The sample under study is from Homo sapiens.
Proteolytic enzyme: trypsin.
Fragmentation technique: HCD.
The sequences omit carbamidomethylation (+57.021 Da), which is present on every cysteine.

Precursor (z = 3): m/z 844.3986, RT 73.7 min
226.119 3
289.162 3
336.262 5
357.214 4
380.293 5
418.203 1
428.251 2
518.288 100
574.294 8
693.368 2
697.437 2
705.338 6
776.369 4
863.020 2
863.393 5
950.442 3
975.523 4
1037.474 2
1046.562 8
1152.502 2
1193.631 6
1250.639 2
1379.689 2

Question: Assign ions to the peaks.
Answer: y2 +NR = 289.162, y3 +E = 418.203, y5 +GV = 574.294, y6 +M = 705.338, y7 +A = 776.369, y8 +S = 863.393, y9 +S = 950.442, y10 +S = 1037.474, y11 +D = 1152.502, b3 +[Carbamyl]-TVL = 357.214, b4 +A = 428.251, b6 +IR = 697.437, b8 +YD = 975.523, b9 +A = 1046.562, b10 +F = 1193.631, b11 +G = 1250.639, b12 +E = 1379.689, b2-H2O = 226.119

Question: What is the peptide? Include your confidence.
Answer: [Carbamyl]-TVLAIRYDAFGEDSSSAMGVENR 99%

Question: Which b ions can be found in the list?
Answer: b3, b4, b6, b8, b9, b10, b11 and b12.

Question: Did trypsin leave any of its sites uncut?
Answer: The number of missed sites is 1: after R6.